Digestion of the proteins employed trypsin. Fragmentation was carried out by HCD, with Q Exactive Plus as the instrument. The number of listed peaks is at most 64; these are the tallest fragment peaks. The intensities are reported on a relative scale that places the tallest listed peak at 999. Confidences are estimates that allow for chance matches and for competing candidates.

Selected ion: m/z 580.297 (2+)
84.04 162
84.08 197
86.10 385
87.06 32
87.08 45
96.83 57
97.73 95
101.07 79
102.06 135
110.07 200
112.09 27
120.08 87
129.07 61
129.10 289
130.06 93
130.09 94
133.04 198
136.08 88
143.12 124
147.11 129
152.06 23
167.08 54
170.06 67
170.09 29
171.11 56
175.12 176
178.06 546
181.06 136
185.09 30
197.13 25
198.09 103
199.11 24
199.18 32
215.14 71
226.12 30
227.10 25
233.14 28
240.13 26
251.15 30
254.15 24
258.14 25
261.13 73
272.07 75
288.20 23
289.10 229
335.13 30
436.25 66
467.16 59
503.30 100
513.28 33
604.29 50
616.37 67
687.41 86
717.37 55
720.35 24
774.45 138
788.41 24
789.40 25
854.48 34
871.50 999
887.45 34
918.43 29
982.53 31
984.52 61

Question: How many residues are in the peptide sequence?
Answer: It contains 10 residues.

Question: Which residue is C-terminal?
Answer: The residue is arginine (R).

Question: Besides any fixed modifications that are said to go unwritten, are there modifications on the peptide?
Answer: Yes, namely carbamidomethylation on C1.

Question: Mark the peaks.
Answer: 175.12 (y1), 503.30 (y4), 616.37 (y5), 687.41 (y6), 774.45 (y7), 871.50 (y8), 436.25 (y8 2+), 289.10 (b2), 854.48 (y8-NH3), 982.53 (y9-NH3), 272.07 (b2-NH3), 133.04 (a1), 84.04 (imm. Q-NH3), 86.10 (imm. L/I), 87.06 (imm. N), 101.07 (imm. Q), 112.09 (imm. R-NH3)

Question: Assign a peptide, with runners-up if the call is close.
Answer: C[+57.0215]QPSAITLNR
Confidence: 98%